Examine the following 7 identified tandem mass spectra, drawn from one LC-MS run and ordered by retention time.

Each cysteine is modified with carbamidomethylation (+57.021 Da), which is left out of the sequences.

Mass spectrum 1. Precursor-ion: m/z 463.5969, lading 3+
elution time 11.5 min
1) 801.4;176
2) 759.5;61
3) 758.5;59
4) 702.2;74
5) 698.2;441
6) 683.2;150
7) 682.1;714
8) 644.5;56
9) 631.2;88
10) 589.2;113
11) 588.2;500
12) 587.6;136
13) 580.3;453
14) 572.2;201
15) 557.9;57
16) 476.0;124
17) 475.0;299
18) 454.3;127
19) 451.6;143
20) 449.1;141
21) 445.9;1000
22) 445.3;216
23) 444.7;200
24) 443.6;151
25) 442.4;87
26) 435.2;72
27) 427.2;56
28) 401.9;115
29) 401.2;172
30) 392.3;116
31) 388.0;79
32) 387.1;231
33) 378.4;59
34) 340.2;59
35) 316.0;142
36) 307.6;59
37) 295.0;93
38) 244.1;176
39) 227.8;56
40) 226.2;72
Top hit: TKSKADAVIAEGAK [99%]
Neutral mass: 1387.769 Da
Marked peaks: 588.2 y6, 580.3 y12²⁺, 475.0 y5, 387.1 y4-NH3 or y12³⁺, 445.3 b4, 801.4 b8, 401.2 b8²⁺, 476.0 y5 isotope, 392.3 b8-H2O²⁺, 589.2 y6 isotope, 631.2 b6, 702.2 b7, 758.5 y8, 557.9 b11²⁺, 644.5 y13²⁺, 427.2 b4-H2O

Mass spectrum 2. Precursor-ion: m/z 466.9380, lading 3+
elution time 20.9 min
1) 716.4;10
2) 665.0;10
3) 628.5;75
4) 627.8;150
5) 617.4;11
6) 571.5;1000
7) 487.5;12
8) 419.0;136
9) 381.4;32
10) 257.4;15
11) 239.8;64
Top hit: GSLPAGTVVGDGKIK [90%]
Neutral mass: 1397.792 Da
Marked peaks: 571.5 y12²⁺, 627.8 y13²⁺, 419.0 y13³⁺, 239.8 y7³⁺, 381.4 y12³⁺, 617.4 y6, 716.4 y7

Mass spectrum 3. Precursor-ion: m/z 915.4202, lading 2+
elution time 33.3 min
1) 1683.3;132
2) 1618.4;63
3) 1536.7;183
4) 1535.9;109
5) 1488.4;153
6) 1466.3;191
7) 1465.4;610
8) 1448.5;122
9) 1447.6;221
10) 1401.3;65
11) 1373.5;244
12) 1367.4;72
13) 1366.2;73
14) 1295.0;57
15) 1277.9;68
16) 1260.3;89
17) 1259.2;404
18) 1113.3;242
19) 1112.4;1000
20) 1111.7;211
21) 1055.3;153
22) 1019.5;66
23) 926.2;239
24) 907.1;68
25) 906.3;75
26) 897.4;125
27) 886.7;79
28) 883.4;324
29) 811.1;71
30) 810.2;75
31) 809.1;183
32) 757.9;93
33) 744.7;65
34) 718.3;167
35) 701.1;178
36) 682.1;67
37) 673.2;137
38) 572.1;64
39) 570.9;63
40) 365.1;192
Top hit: VLEDNFGEDEM(ox)AVAFK [99%]
Neutral mass: 1828.826 Da
Marked peaks: 1112.4 y10, 1465.4 b13, 1259.2 y11, 1373.5 y12, 1113.3 y10 isotope, 926.2 y8, 365.1 y3, 1466.3 b13 isotope, 809.1 y14²⁺, 1536.7 b14, 701.1 b6-NH3, 718.3 b6, 1488.4 y13, 1055.3 y9, 1683.3 b15, 1260.3 y11 isotope, 906.3 prec-H2O²⁺, 1366.2 b12, 1367.4 b12 isotope, 682.1 y6, 744.7 y13²⁺, 570.9 b5

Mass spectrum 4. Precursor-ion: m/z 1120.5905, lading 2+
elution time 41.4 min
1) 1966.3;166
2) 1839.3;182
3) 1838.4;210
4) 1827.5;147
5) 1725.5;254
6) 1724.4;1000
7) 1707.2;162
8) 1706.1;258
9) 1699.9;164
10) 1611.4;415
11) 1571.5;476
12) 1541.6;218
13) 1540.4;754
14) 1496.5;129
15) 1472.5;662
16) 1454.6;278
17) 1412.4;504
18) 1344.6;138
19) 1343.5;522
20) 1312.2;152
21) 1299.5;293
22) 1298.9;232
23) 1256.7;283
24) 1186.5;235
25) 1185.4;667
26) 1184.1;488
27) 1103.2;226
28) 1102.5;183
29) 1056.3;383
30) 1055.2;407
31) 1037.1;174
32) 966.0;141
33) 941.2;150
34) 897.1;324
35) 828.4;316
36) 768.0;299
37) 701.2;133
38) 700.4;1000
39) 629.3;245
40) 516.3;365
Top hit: IDALQQVESAEDLQALNQVR [99%]
Neutral mass: 2239.166 Da
Marked peaks: 1724.4 b16, 700.4 y6, 1540.4 b14, 1185.4 y10, 1472.5 y13, 1343.5 y12, 1412.4 b13, 1184.1 b11, 1571.5 y14, 1611.4 b15, 1055.2 b10, 516.3 y4, 897.1 b8, 828.4 y7, 768.0 b7, 1299.5 b12, 1256.7 y11, 1725.5 b16 isotope, 629.3 y5, 1186.5 y10 isotope, 1037.1 b10-H2O, 941.2 y8, 1827.5 y16, 966.0 b9-H2O, 1344.6 y12 isotope

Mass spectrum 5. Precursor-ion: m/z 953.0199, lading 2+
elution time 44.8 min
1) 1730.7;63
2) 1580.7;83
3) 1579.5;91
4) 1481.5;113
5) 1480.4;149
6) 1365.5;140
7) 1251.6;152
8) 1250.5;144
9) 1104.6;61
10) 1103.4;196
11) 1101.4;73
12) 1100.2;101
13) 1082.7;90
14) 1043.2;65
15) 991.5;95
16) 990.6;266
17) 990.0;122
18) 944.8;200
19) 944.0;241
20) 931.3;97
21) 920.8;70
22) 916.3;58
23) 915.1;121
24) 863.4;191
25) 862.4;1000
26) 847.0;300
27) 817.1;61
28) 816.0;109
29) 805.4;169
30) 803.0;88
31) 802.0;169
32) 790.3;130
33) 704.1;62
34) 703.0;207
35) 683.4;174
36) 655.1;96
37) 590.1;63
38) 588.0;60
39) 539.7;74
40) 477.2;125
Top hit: VLIVDDFLKGGGTINGMR [99%]
Neutral mass: 1904.025 Da
Marked peaks: 862.4 y9, 847.0 y16²⁺, 990.6 y10, 944.0 prec-H2O²⁺, 1103.4 y11, 863.4 y9 isotope, 683.4 y13²⁺, 802.0 b7, 805.4 y8, 1480.4 y14, 1250.5 y12, 1365.5 y13, 790.3 y15²⁺, 477.2 y4, 915.1 b8, 1481.5 y14 isotope, 655.1 b6, 991.5 y10 isotope, 1579.5 y15, 803.0 b7 isotope, 1730.7 b17, 590.1 y5, 1104.6 y11 isotope, 916.3 b8 isotope

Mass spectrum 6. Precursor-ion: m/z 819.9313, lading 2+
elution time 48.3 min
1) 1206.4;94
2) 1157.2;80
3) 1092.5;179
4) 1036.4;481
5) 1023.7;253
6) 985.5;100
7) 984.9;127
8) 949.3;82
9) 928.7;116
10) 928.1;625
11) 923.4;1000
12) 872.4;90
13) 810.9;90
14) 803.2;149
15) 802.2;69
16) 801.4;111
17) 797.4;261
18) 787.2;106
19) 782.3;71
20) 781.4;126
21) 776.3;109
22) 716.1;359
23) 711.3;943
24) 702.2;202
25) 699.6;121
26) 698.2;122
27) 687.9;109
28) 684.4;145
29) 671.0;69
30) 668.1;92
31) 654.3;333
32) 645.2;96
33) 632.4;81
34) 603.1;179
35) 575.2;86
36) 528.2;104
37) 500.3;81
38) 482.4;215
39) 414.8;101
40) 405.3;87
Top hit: FGIDGLIVIGGDGSYR [90%]
Neutral mass: 1637.848 Da
Marked peaks: 923.4 y9, 711.3 y7, 1036.4 y10, 716.1 b7, 654.3 y6, 797.4 b8-H2O, 482.4 y4, 603.1 b6, 698.2 b7-H2O, 985.5 b10, 1206.4 y12, 810.9 prec-H2O²⁺, 575.2 a6 or y11²⁺

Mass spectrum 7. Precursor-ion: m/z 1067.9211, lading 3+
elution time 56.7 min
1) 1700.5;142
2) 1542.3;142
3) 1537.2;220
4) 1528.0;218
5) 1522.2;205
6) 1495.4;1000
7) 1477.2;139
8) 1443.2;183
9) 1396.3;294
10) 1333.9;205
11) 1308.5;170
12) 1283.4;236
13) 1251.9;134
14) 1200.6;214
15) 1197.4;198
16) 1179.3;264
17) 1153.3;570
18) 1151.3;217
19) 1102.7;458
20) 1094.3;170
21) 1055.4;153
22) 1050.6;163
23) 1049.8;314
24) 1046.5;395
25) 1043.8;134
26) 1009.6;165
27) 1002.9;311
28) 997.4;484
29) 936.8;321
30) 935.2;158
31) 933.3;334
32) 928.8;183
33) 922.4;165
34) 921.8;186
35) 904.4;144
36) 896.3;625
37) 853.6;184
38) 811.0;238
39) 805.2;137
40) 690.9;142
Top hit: VGMTQFFTANGELVPVTVIEATPNVVLQVK [90%]
Neutral mass: 3200.741 Da
Marked peaks: 1495.4 b14, 896.3 y8, 1153.3 b22²⁺, 997.4 y9, 1102.7 b21²⁺, 1002.9 b19²⁺, 1396.3 b13, 1283.4 b12, 1528.0 b29²⁺, 1197.4 y11, 853.6 y16²⁺, 1308.5 b25²⁺, 1094.3 b21-H2O²⁺ or b21-NH3²⁺, 805.2 y15²⁺, 1043.8 y20-H2O²⁺

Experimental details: Source organism: Trichococcus patagoniensis. Experimental condition: strain: DSM 18806T; material: cells; treatment: growth at 30 °C; extract: French press lysate, in-gel tryptic digest; fraction: gel slice c. Digestion of the proteins employed trypsin. The measurements used LTQ Orbitrap as the mass spectrometer and CID for fragmentation. The fragment scans are low resolution (about ±0.5 m/z).